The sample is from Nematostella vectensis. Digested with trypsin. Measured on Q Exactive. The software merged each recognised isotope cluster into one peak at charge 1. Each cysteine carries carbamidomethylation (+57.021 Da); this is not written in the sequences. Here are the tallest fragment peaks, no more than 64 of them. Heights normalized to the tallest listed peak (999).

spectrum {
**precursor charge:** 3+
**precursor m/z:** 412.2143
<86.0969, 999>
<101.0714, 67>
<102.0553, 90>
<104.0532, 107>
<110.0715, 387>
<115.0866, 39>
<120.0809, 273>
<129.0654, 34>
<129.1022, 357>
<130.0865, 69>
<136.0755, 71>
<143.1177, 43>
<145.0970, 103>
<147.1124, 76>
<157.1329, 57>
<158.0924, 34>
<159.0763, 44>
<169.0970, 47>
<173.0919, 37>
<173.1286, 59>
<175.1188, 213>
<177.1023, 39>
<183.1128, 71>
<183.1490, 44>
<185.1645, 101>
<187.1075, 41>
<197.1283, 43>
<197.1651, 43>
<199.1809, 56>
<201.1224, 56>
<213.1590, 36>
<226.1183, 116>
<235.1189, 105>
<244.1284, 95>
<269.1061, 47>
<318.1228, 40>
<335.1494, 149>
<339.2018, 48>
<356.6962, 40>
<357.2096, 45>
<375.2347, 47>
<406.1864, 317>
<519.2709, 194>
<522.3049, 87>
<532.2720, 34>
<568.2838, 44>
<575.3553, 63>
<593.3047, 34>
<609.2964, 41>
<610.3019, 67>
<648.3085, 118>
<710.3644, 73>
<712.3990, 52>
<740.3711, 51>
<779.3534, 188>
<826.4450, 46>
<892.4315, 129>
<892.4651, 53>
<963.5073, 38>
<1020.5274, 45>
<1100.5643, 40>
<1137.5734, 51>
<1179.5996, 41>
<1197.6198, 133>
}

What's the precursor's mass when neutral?
It is 1233.621 Da, since (m/z − 1.00728) × 3 gives that value.

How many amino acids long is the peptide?
Number of residues: 10.

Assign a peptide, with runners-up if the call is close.
VDKLMELACR
Estimated confidence: confident

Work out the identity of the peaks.
imm L/I 86.0969, imm E 102.0553, imm M 104.0532, y1-NH3 158.0924, y1 175.1188, a2 187.1075, internal-DK 244.1284, y2-NH3 318.1228, y2 335.1494, y3 406.1864, y4 519.2709, y9²⁺ 568.2838, y5 648.3085, y6 779.3534, y7 892.4315, y8 1020.5274

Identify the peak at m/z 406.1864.
The ion at m/z 406.1864 is y3, corresponding to the last 3 residues (ACR), charge 1+.

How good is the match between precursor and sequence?
That is an error of +0.1 ppm, since the calculated m/z is 412.2143.

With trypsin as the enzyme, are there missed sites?
The peptide has 1, after K3.